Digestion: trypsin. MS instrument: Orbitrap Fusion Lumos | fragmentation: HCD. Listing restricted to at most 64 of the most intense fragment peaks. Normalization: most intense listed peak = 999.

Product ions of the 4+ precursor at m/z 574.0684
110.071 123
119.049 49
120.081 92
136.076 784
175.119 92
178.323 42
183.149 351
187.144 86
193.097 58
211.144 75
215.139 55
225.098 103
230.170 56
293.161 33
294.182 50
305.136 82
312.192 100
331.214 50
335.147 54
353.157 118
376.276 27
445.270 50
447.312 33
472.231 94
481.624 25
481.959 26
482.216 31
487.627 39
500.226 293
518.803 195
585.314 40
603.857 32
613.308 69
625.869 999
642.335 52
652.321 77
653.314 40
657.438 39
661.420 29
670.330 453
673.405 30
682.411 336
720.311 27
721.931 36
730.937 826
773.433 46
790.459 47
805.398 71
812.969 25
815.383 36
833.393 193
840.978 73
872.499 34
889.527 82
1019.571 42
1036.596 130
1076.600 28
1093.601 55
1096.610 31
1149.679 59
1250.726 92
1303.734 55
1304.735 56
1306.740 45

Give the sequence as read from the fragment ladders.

Precursor: m/z 574.0684; charge: 4+; neutral mass: 2292.244 Da.

The y ions, taken from the C-terminus, build up from water plus a proton (19.018):
y1 175.119: +156.101 = R
y3 661.420: +486.301 = maybe E + K(+229.16); order not shown
y4 790.459: +129.039 = E
y5 889.527: +99.068 = V
y6 1036.596: +147.069 = F
y7 1149.679: +113.083 = L/I
y8 1250.726: +101.047 = T
Delta (MH+ - last y): 1042.53 = a stretch that the mass alone does not identify

For the b series, read from the N-terminus and start from a proton (1.007):
b2 225.098: +224.091 = maybe H + S; order not shown
b3 353.157: +128.059 = Q
b4 500.226: +147.069 = F
b5 613.308: +113.082 = L/I
b6 670.330: +57.022 = G
b7 833.393: +163.063 = Y

Across the two ladders, b 833.393 to the complement of y 1250.726: 210.14 = maybe L/I + P; order not shown

Sequence with mass gaps: [224.091 Da]QFLGY[210.14 Da]TLFVE[486.301 Da]R. Read L as L or I.

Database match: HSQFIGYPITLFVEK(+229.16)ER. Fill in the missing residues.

Gap 224.091 -> HS (224.091)
Gap 210.14 -> PI (210.137)
Gap 486.301 -> K(+229.16)E (486.300)
Peptide mass: 2292.247 Da (calculated).

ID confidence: high, 99%
Peak assignments: 175.119 [y1], 661.420 [y3], 331.214 [y3++], 790.459 [y4], 889.527 [y5], 445.270 [y5++], 1036.596 [y6], 518.803 [y6++], 1149.679 [y7], 1250.726 [y8], 625.869 [y8++], 682.411 [y9++], 730.937 [y10++], 487.627 [y10+++], 840.978 [y12++], 225.098 [b2], 353.157 [b3], 500.226 [b4], 613.308 [b5], 670.330 [b6], 833.393 [b7], 773.433 [y4-NH3], 872.499 [y5-NH3], 1019.571 [y6-NH3], 673.405 [y9-H2O++], 721.931 [y10-H2O++], 335.147 [b3-H2O], 482.216 [b4-H2O], 652.321 [b6-H2O], 815.383 [b7-H2O], 472.231 [a4], 585.314 [a5], 642.335 [a6], 805.398 [a7], 183.149 [int. PI-CO], 187.144 [int. IT-CO], 211.144 [int. PI], 215.139 [int. IT], 294.182 [int. PIT-H2O], 312.192 [int. PIT], 110.071 [immonium H], 120.081 [immonium F], 136.076 [immonium Y], 230.170 [intact tag]